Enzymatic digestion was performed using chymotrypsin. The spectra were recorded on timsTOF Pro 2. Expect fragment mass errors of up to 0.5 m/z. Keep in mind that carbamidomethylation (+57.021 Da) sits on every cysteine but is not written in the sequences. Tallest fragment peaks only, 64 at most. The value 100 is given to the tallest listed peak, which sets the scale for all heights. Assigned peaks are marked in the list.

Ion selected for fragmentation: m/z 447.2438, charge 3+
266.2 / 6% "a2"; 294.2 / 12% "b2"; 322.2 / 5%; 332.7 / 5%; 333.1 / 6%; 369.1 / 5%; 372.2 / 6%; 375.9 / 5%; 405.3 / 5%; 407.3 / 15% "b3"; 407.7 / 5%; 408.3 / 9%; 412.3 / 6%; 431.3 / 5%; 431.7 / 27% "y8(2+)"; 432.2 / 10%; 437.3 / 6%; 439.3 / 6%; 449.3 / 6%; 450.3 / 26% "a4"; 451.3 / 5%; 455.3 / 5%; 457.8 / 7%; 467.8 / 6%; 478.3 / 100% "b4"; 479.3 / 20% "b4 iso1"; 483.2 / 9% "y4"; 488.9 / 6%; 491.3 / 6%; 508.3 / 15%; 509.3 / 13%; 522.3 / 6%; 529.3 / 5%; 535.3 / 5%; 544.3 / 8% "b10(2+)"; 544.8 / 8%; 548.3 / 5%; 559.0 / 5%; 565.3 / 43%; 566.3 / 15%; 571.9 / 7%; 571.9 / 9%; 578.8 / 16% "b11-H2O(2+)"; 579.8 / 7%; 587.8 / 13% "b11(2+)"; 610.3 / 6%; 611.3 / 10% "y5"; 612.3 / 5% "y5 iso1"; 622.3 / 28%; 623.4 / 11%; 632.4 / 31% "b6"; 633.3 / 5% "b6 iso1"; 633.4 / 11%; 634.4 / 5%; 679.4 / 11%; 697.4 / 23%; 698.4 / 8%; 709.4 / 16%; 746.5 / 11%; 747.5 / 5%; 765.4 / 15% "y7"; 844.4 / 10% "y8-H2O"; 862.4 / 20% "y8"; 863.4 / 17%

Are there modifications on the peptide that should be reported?
None.

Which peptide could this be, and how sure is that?
RHIAPGPKETSF (0.90)